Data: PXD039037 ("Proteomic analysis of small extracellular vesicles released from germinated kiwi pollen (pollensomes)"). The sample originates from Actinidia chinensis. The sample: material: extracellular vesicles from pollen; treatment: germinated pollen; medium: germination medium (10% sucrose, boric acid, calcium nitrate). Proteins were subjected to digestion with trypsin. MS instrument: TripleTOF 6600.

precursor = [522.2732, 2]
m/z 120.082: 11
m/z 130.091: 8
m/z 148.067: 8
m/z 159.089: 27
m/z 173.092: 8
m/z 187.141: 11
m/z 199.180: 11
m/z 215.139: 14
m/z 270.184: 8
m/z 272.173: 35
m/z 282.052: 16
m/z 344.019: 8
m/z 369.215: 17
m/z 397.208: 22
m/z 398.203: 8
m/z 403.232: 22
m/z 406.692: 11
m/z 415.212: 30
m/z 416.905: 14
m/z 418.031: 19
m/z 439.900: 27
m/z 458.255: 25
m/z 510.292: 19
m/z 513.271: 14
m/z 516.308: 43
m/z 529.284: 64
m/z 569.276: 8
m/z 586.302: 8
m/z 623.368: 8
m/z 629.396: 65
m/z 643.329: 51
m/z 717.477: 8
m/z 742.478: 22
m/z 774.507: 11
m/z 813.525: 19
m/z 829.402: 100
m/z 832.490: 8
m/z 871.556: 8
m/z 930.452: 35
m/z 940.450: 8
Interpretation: LTWNAWPR
Reliability: 0.99
Molecular formula: C50H70N14O11
Intensity explained: 47%
Cleavages seen: 6 of 7
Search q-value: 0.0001
Protein: Protein transport protein SEC23 (CEY00_Acc02922, A0A2R6RRH6)
Species: Actinidia chinensis
Measured neutral mass: 1042.532 Da
Residues the ladder does not order: P7-R8
Assigned peaks: 829.402 is y6+, 529.284 is y4+, 643.329 is y5+, 272.173 is y2+, 930.452 is y7+, 415.212 is y6++, 458.255 is y3+, 215.139 is b2+, 513.271 is prec-H2O++, 187.141 is a2+, 406.692 is y6-NH3++, 569.276 is b5-NH3+, 586.302 is b5+